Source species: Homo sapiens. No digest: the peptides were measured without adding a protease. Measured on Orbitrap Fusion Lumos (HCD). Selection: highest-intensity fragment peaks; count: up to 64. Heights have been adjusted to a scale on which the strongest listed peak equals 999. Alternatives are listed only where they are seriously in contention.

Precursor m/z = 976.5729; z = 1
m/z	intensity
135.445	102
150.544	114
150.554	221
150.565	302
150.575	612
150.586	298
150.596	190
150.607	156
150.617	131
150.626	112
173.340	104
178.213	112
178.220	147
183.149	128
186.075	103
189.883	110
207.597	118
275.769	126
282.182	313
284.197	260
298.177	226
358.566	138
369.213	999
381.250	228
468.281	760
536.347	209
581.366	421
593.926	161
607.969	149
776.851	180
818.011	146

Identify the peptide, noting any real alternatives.
* SPIAVLLTY (fairly confident, 90%)

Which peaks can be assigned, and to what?
298.177 → b3+
369.213 → b4+
468.281 → b5+
581.366 → b6+
282.182 → internal PIA
284.197 → internal IAV
381.250 → internal PIAV

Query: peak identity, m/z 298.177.
At m/z 298.177 the ion is b3+, which denotes the first 3 residues (SPI), charge 1+.

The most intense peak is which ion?
For m/z 369.213, the assignment is b4+: the first 4 residues (SPIA), charge 1+.

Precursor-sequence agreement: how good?
m/z (calc) = 976.5714; error = +1.6 ppm.

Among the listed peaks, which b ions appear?
b3, b4, b5 and b6.